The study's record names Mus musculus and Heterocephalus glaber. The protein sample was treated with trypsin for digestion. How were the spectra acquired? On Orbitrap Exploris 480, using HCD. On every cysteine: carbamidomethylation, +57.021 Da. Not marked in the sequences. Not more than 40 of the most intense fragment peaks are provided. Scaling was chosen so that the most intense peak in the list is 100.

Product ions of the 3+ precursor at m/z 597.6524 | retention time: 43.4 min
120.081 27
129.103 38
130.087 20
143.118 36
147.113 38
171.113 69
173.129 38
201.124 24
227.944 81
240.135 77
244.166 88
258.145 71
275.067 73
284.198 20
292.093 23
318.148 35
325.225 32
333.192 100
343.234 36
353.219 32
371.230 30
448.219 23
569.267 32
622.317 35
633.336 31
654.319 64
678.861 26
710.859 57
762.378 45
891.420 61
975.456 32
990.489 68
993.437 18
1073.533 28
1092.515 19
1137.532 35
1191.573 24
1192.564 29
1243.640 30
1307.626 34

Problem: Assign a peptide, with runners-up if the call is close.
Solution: LGSLIGLM(ox)VEEGKDWK
P(correct): 99%

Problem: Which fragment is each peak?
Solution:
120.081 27 ?
129.103 38 y1-H2O
130.087 20 y1-NH3
143.118 36 a2
147.113 38 y1
171.113 69 b2
173.129 38 internal SL-CO
201.124 24 internal SL
227.944 81 ?
240.135 77 b3-H2O
244.166 88 ?
258.145 71 b3
275.067 73 ?
284.198 20 internal LIG
292.093 23 ?
318.148 35 internal GLM(ox)
325.225 32 ?
333.192 100 y2
343.234 36 a4
353.219 32 b4-H2O
371.230 30 b4
448.219 23 y3
569.267 32 y9++
622.317 35 y11-CH4SO++
633.336 31 y5
654.319 64 y11++
678.861 26 y12-CH4SO++
710.859 57 y12++
762.378 45 y6
891.420 61 y7
975.456 32 ?
990.489 68 y8
993.437 18 ?
1073.533 28 y9-CH4SO
1092.515 19 ?
1137.532 35 y9
1191.573 24 ?
1192.564 29 ?
1243.640 30 y11-CH4SO
1307.626 34 y11

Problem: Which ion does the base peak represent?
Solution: m/z: 333.192 | Ion: y2 | Description: the last 2 residues (WK), charge 1+

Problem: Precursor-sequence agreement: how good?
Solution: A theoretical m/z of 597.6501 puts the error at +3.9 ppm.